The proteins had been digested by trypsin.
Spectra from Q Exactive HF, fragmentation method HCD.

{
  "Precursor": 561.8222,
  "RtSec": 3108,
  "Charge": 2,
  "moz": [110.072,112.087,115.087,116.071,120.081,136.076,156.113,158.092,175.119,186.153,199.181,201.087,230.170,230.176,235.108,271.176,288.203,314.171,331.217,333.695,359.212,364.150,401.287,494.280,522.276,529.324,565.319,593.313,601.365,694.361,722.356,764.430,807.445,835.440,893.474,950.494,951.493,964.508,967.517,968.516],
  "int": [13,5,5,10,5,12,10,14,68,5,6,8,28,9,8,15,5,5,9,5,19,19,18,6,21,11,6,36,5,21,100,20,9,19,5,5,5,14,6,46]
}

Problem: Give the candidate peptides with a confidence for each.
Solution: [TMT6plex]-EYAEIIR
Confidence in the match: 0.99

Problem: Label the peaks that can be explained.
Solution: b4 (722.356); y1 (175.119); b3 (593.313); intact tag (230.170); b2 (522.276); a4 (694.361); y6 (764.430); b5 (835.440); b1 (359.212); int YAE (364.150); y3 (401.287); y2-17 (271.176); y1-17 (158.092); Y immonium (136.076); a1 (331.217); a5 (807.445); int YA (235.108); int AE (201.087); a3 (565.319); a2 (494.280); R-17 immonium (112.087); int AEI (314.171); y2 (288.203); y5 (601.365)

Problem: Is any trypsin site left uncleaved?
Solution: Missed cleavages: none.